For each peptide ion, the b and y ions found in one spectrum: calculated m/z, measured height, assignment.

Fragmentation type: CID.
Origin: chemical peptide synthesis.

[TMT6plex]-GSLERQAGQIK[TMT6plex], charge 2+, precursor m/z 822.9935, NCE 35
m/z: 287.192 Int.: 3 b(1)
m/z: 374.224 Int.: 9 b(2)
m/z: 376.276 Int.: 57 y(1)
m/z: 487.308 Int.: 8 b(3)
m/z: 489.360 Int.: 31 y(2)
m/z: 515.322 Int.: 53 y(7)++
m/z: 578.817 Int.: 25 b(9)++
m/z: 579.843 Int.: 6 y(8)++
m/z: 616.350 Int.: 34 b(4)
m/z: 617.418 Int.: 18 y(3)
m/z: 635.359 Int.: 17 b(10)++
m/z: 636.385 Int.: 13 y(9)++
m/z: 674.440 Int.: 22 y(4)
m/z: 679.901 Int.: 12 y(10)++
m/z: 745.477 Int.: 100 y(5)
m/z: 772.451 Int.: 31 b(5)
m/z: 873.536 Int.: 20 y(6)
m/z: 900.510 Int.: 15 b(6)
m/z: 971.547 Int.: 17 b(7)
m/z: 1028.569 Int.: 8 b(8)
m/z: 1029.637 Int.: 31 y(7)
m/z: 1156.627 Int.: 26 b(9)
m/z: 1158.679 Int.: 16 y(8)
m/z: 1269.711 Int.: 32 b(10)
m/z: 1271.763 Int.: 11 y(9)
m/z: 1358.795 Int.: 2 y(10)

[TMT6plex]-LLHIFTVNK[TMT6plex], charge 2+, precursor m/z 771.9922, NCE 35
m/z: 343.254 Int.: 39 b(1)
m/z: 376.276 Int.: 41 y(1)
m/z: 427.279 Int.: 1 b(5)++
m/z: 456.338 Int.: 50 b(2)
m/z: 475.797 Int.: 2 y(6)++
m/z: 477.802 Int.: 2 b(6)++
m/z: 490.319 Int.: 40 y(2)
m/z: 527.337 Int.: 6 b(7)++
m/z: 544.327 Int.: 15 y(7)++
m/z: 584.358 Int.: 3 b(8)++
m/z: 589.387 Int.: 22 y(3)
m/z: 593.397 Int.: 60 b(3)
m/z: 600.869 Int.: 2 y(8)++
m/z: 690.435 Int.: 35 y(4)
m/z: 706.481 Int.: 61 b(4)
m/z: 837.503 Int.: 100 y(5)
m/z: 853.550 Int.: 24 b(5)
m/z: 950.587 Int.: 48 y(6)
m/z: 954.597 Int.: 11 b(6)
m/z: 1053.666 Int.: 12 b(7)
m/z: 1087.646 Int.: 55 y(7)
m/z: 1167.709 Int.: 17 b(8)
m/z: 1200.730 Int.: 28 y(8)

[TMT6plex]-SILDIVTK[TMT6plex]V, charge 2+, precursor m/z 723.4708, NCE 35
m/z: 317.202 Int.: 15 b(1)
m/z: 430.286 Int.: 19 b(2)
m/z: 475.344 Int.: 12 y(2)
m/z: 543.370 Int.: 18 b(3)
m/z: 576.392 Int.: 33 y(3)
m/z: 658.397 Int.: 100 b(4)
m/z: 664.931 Int.: 69 b(8)++
m/z: 675.460 Int.: 31 y(4)
m/z: 771.481 Int.: 25 b(5)
m/z: 788.544 Int.: 73 y(5)
m/z: 870.550 Int.: 24 b(6)
m/z: 903.571 Int.: 28 y(6)
m/z: 971.597 Int.: 8 b(7)
m/z: 1016.655 Int.: 24 y(7)
m/z: 1129.739 Int.: 9 y(8)

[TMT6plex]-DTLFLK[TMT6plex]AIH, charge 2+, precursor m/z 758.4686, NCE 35
m/z: 340.198 Int.: 1 y(3)
m/z: 345.197 Int.: 13 b(1)
m/z: 446.245 Int.: 3 b(2)
m/z: 479.308 Int.: 1 y(6)++
m/z: 559.329 Int.: 5 b(3)
m/z: 586.374 Int.: 3 y(8)++
m/z: 588.873 Int.: 23 b(6)++
m/z: 624.392 Int.: 72 b(7)++
m/z: 680.934 Int.: 100 b(8)++
m/z: 697.456 Int.: 9 y(4)
m/z: 706.397 Int.: 13 b(4)
m/z: 810.540 Int.: 6 y(5)
m/z: 819.481 Int.: 7 b(5)
m/z: 957.608 Int.: 14 y(6)
m/z: 1070.692 Int.: 5 y(7)
m/z: 1171.740 Int.: 6 y(8)
m/z: 1176.739 Int.: 4 b(6)
m/z: 1247.776 Int.: 4 b(7)
m/z: 1360.860 Int.: 13 b(8)

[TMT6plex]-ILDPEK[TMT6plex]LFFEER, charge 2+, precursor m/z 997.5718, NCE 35
m/z: 304.162 Int.: 3 y(2)
m/z: 343.254 Int.: 6 b(1)
m/z: 456.338 Int.: 6 b(2)
m/z: 571.365 Int.: 65 b(3)
m/z: 580.273 Int.: 2 y(4)
m/z: 599.345 Int.: 3 y(7)++
m/z: 712.393 Int.: 83 y(9)++
m/z: 727.341 Int.: 4 y(5)
m/z: 769.906 Int.: 3 y(10)++
m/z: 781.473 Int.: 1 b(9)++
m/z: 797.461 Int.: 4 b(5)
m/z: 826.448 Int.: 4 y(11)++
m/z: 840.425 Int.: 4 y(6)
m/z: 845.995 Int.: 2 b(10)++
m/z: 910.516 Int.: 6 b(11)++
m/z: 1154.719 Int.: 2 b(6)
m/z: 1197.683 Int.: 11 y(7)
m/z: 1267.803 Int.: 7 b(7)
m/z: 1414.871 Int.: 1 b(8)
m/z: 1423.778 Int.: 100 y(9)
m/z: 1538.805 Int.: 5 y(10)
m/z: 1561.939 Int.: 2 b(9)
m/z: 1651.889 Int.: 7 y(11)
m/z: 1690.982 Int.: 7 b(10)
m/z: 1820.025 Int.: 6 b(11)

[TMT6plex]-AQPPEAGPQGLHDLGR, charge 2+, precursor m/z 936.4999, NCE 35
m/z: 301.207 Int.: 16 b(1)
m/z: 345.224 Int.: 27 y(3)
m/z: 429.266 Int.: 63 b(2)
m/z: 460.251 Int.: 6 y(4)
m/z: 525.278 Int.: 1 y(10)++
m/z: 526.319 Int.: 4 b(3)
m/z: 560.797 Int.: 2 y(11)++
m/z: 597.310 Int.: 8 y(5)
m/z: 673.844 Int.: 8 y(13)++
m/z: 706.878 Int.: 2 b(12)++
m/z: 710.394 Int.: 3 y(6)
m/z: 722.371 Int.: 49 y(14)++
m/z: 752.414 Int.: 26 b(5)
m/z: 764.391 Int.: 16 b(13)++
m/z: 767.416 Int.: 10 y(7)
m/z: 786.400 Int.: 1 y(15)++
m/z: 820.933 Int.: 6 b(14)++
m/z: 823.451 Int.: 13 b(6)
m/z: 849.444 Int.: 5 b(15)++
m/z: 880.473 Int.: 9 b(7)
m/z: 895.474 Int.: 4 y(8)
m/z: 992.527 Int.: 12 y(9)
m/z: 1049.549 Int.: 22 y(10)
m/z: 1105.584 Int.: 5 b(9)
m/z: 1120.586 Int.: 32 y(11)
m/z: 1162.605 Int.: 4 b(10)
m/z: 1249.628 Int.: 8 y(12)
m/z: 1275.689 Int.: 9 b(11)
m/z: 1346.681 Int.: 17 y(13)
m/z: 1412.748 Int.: 5 b(12)
m/z: 1443.734 Int.: 100 y(14)
m/z: 1527.775 Int.: 26 b(13)
m/z: 1571.792 Int.: 3 y(15)
m/z: 1640.859 Int.: 3 b(14)
m/z: 1697.881 Int.: 4 b(15)

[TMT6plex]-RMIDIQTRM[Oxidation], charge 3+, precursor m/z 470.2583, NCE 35
m/z: 373.215 Int.: 100 b(4)++
m/z: 429.757 Int.: 4 b(5)++
m/z: 493.786 Int.: 4 b(6)++
m/z: 664.345 Int.: 21 y(5)

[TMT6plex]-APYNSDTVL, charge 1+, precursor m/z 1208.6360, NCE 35
m/z: 561.323 Int.: 7 b(3)
m/z: 675.366 Int.: 12 b(4)
m/z: 762.398 Int.: 9 b(5)
m/z: 877.425 Int.: 100 b(6)
m/z: 908.436 Int.: 29 y(8)
m/z: 978.473 Int.: 52 b(7)
m/z: 1077.541 Int.: 98 b(8)

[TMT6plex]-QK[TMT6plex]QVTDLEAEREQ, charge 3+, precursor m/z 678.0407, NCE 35
m/z: 358.229 Int.: 12 b(1)
m/z: 422.276 Int.: 29 b(3)++
m/z: 432.220 Int.: 9 y(3)
m/z: 471.810 Int.: 23 b(4)++
m/z: 522.334 Int.: 11 b(5)++
m/z: 561.263 Int.: 3 y(4)
m/z: 579.848 Int.: 100 b(6)++
m/z: 632.300 Int.: 20 y(5)
m/z: 636.390 Int.: 13 b(7)++
m/z: 700.911 Int.: 34 b(8)++
m/z: 715.487 Int.: 1 b(2)
m/z: 736.430 Int.: 15 b(9)++
m/z: 761.342 Int.: 9 y(6)
m/z: 800.951 Int.: 19 b(10)++
m/z: 837.947 Int.: 9 y(12)++
m/z: 843.545 Int.: 2 b(3)
m/z: 874.427 Int.: 54 y(7)
m/z: 879.002 Int.: 1 b(11)++
m/z: 942.614 Int.: 2 b(4)
m/z: 943.523 Int.: 3 b(12)++
m/z: 989.453 Int.: 9 y(8)
m/z: 1090.501 Int.: 15 y(9)
m/z: 1189.570 Int.: 4 y(10)
m/z: 1317.628 Int.: 2 y(11)

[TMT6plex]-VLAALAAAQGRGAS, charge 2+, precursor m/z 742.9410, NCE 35
m/z: 329.239 Int.: 60 b(1)
m/z: 390.210 Int.: 2 y(4)
m/z: 442.323 Int.: 59 b(2)
m/z: 447.231 Int.: 10 y(5)
m/z: 513.360 Int.: 66 b(3)
m/z: 575.290 Int.: 7 y(6)
m/z: 584.397 Int.: 79 b(4)
m/z: 626.390 Int.: 72 b(11)++
m/z: 646.327 Int.: 34 y(7)
m/z: 654.901 Int.: 28 b(12)++
m/z: 690.420 Int.: 92 b(13)++
m/z: 697.481 Int.: 70 b(5)
m/z: 717.364 Int.: 47 y(8)
m/z: 768.518 Int.: 56 b(6)
m/z: 788.401 Int.: 68 y(9)
m/z: 839.555 Int.: 46 b(7)
m/z: 901.485 Int.: 51 y(10)
m/z: 910.592 Int.: 28 b(8)
m/z: 972.522 Int.: 67 y(11)
m/z: 1038.651 Int.: 13 b(9)
m/z: 1043.559 Int.: 80 y(12)
m/z: 1095.672 Int.: 5 b(10)
m/z: 1156.643 Int.: 100 y(13)

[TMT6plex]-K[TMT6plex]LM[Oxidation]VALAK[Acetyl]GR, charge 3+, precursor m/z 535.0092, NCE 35
m/z: 175.119 Int.: 10 y(1)
m/z: 232.140 Int.: 6 y(2)
m/z: 294.218 Int.: 70 b(1)++
m/z: 329.206 Int.: 1 y(6)++
m/z: 350.760 Int.: 100 b(2)++
m/z: 378.740 Int.: 17 y(7)++
m/z: 402.246 Int.: 15 y(3)
m/z: 424.277 Int.: 90 b(3)++
m/z: 452.258 Int.: 4 y(8)++
m/z: 473.283 Int.: 67 y(4)
m/z: 473.812 Int.: 30 b(4)++
m/z: 508.800 Int.: 31 y(9)++
m/z: 509.330 Int.: 53 b(5)++
m/z: 565.872 Int.: 40 b(6)++
m/z: 586.367 Int.: 65 y(5)
m/z: 587.428 Int.: 31 b(1)
m/z: 601.391 Int.: 71 b(7)++
m/z: 657.404 Int.: 96 y(6)
m/z: 686.444 Int.: 54 b(8)++
m/z: 700.512 Int.: 12 b(2)
m/z: 714.954 Int.: 42 b(9)++
m/z: 756.473 Int.: 67 y(7)
m/z: 847.548 Int.: 2 b(3)
m/z: 903.508 Int.: 11 y(8)
m/z: 946.616 Int.: 1 b(4)
m/z: 1016.592 Int.: 6 y(9)
m/z: 1017.653 Int.: 5 b(5)
m/z: 1130.737 Int.: 2 b(6)
m/z: 1201.774 Int.: 3 b(7)

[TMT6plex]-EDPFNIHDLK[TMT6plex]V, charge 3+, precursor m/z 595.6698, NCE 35
m/z: 359.213 Int.: 7 b(1)
m/z: 420.761 Int.: 20 y(5)++
m/z: 474.240 Int.: 74 b(2)
m/z: 475.344 Int.: 32 y(2)
m/z: 477.303 Int.: 9 y(6)++
m/z: 534.324 Int.: 5 y(7)++
m/z: 541.777 Int.: 17 b(7)++
m/z: 571.292 Int.: 7 b(3)
m/z: 588.428 Int.: 19 y(3)
m/z: 599.291 Int.: 9 b(8)++
m/z: 656.385 Int.: 100 y(9)++
m/z: 703.455 Int.: 44 y(4)
m/z: 713.898 Int.: 2 y(10)++
m/z: 718.361 Int.: 8 b(4)
m/z: 832.404 Int.: 24 b(5)
m/z: 834.461 Int.: 4 b(10)++
m/z: 840.514 Int.: 22 y(5)
m/z: 945.488 Int.: 28 b(6)
m/z: 953.598 Int.: 2 y(6)